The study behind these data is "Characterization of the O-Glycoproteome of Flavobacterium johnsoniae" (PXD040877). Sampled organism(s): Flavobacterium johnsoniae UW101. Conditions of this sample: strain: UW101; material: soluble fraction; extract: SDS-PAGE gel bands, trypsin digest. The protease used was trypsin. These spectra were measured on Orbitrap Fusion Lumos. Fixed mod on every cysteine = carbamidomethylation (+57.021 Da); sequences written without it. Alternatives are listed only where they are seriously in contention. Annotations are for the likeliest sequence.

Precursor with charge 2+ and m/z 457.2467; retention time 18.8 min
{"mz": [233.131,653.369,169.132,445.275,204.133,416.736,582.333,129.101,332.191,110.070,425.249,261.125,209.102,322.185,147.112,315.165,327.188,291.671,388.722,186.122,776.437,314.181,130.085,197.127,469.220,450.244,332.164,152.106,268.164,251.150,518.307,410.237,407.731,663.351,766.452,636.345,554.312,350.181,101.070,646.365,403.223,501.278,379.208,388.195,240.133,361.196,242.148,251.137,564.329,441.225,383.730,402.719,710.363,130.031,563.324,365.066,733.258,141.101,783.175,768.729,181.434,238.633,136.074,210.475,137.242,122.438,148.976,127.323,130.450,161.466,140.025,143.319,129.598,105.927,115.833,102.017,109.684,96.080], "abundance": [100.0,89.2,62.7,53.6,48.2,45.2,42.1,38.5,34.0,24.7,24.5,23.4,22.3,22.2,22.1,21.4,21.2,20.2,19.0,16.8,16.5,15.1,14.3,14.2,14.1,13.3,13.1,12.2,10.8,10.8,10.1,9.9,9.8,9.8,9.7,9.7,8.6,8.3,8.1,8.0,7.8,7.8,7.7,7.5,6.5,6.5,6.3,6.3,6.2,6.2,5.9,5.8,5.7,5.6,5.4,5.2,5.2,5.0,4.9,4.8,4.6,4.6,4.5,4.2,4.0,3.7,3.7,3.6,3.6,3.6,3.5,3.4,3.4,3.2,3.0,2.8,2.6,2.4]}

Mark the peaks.
101.070 imm(Q), 110.070 imm(H), 129.101 y1-H2O, 130.085 y1-NH3, 147.112 y1, 186.122 y2-H2O, 197.127 b2-CH4SO, 204.133 y2, 209.102 int AH, 233.131 a2, 242.148 int LQ, 251.150 int HL, 261.125 b2, 268.164 b3-CH4SO, 291.671 y5²⁺, 314.181 y3-H2O, 315.165 y3-NH3, 322.185 int IAH, 327.188 y6²⁺, 332.164 b3, 332.191 y3, 379.208 int HLQ, 383.730 y7²⁺, 425.249 parent-CH4SO²⁺, 441.225 a4, 445.275 y4, 450.244 int AHLQ, 469.220 b4, 518.307 b5-CH4SO, 582.333 y5, 636.345 y6-NH3, 646.365 b6-CH4SO, 653.369 y6, 710.363 b6, 766.452 y7

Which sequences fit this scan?
M[Oxidation]IAHLQGK
Probability correct: 99%

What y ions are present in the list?
y1, y2, y3, y4, y5, y6 and y7.

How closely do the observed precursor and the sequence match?
m/z calculated: 457.2498. Resulting error: -6.9 ppm.

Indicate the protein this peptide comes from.
Holliday junction branch migration complex subunit RuvA (ruvA, Q5I6C8), residues 1 to 8.